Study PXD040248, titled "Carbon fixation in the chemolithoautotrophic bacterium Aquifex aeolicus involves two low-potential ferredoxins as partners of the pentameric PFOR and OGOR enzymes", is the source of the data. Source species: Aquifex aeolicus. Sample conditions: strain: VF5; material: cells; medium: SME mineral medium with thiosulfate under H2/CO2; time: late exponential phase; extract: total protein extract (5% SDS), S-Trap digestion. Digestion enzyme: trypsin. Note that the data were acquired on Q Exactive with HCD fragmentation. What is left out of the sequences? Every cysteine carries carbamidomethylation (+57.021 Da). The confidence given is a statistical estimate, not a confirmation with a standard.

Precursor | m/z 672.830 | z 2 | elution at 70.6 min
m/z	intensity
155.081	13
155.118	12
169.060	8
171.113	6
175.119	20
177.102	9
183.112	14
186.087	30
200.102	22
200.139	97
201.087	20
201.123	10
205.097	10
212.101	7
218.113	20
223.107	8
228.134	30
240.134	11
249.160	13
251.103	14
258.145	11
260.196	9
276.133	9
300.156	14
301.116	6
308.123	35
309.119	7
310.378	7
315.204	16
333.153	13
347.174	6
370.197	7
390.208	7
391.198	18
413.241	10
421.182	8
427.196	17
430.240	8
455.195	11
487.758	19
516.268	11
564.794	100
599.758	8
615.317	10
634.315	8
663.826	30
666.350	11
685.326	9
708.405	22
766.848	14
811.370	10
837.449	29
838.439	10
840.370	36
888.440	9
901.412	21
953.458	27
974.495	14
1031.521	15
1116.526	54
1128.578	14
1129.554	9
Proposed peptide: DTPGHEAFTTLR, probability 0.99
Mods: none; Formula: C58H89N17O20; Calculated monoisotopic mass: 1343.6470 Da; Explained intensity: 27%; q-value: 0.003; Protein match: Translation initiation factor IF-2 (infB, O67825); Position in protein: 362-373; Peptide ends: one end was not made by the enzyme; Order not shown by the fragments: A7-L11
Assigned peaks:
y1 175.12
y6 708.41
y7 837.45
y8 974.50
y8++ 487.76
y9 1031.52
y9++ 516.27
y10 1128.58
y10++ 564.79
y11++ 615.32
precursor-H2O++ 663.83
int. PGHE 421.18